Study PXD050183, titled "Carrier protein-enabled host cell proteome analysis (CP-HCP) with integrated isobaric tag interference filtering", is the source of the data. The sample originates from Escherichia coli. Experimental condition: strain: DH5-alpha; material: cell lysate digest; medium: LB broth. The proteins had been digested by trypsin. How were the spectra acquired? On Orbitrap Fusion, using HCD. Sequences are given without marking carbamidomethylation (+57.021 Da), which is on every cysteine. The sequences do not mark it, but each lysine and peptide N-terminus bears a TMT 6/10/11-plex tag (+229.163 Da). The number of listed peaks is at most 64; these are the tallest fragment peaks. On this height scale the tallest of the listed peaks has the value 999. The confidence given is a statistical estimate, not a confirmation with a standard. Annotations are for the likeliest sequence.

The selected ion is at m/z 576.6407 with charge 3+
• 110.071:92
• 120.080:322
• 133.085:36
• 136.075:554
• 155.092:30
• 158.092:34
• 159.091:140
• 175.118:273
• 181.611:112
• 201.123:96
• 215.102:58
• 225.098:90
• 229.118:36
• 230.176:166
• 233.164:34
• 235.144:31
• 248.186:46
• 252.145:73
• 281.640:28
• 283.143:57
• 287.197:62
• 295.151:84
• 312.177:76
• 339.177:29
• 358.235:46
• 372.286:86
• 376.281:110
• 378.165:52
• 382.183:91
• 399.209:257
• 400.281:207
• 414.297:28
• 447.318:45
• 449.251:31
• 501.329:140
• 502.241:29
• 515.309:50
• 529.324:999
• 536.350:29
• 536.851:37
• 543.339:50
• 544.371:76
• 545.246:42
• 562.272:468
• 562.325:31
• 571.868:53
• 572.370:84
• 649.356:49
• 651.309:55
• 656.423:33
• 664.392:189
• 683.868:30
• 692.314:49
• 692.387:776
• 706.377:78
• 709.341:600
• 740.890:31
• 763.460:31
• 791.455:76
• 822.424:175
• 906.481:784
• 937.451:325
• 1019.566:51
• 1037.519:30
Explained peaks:
mz,ion
175.118,y(1)
312.177,y(2)
399.209,y(3)
562.272,y(4)
281.640,y(4)^2
709.341,y(5)
822.424,y(6)
937.451,y(7)
692.387,b(4)
791.455,b(5)
906.481,b(6)
1019.566,b(7)
158.092,y(1)-NH3
295.151,y(2)-NH3
382.183,y(3)-NH3
545.246,y(4)-NH3
692.314,y(5)-NH3
201.123,internal-DI-CO
215.102,internal-VD
225.098,internal-SH
229.118,internal-DI
378.165,internal-YVD
110.071,immonium H
120.080,immonium F
136.075,immonium Y
Ranked matches:
1. GLEYVDIFYSHR 0.99
Theoretical neutral mass: 1726.8882 Da; Intensity explained: 61%; Cleavages seen: 8 of 11; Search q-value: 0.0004; Protein: L-glyceraldehyde 3-phosphate reductase (gpr, Q8X529); Position in protein: 128-139; Species: Escherichia coli; Peptide ends: one end was not made by the enzyme; Order taken from the database: G1-Y4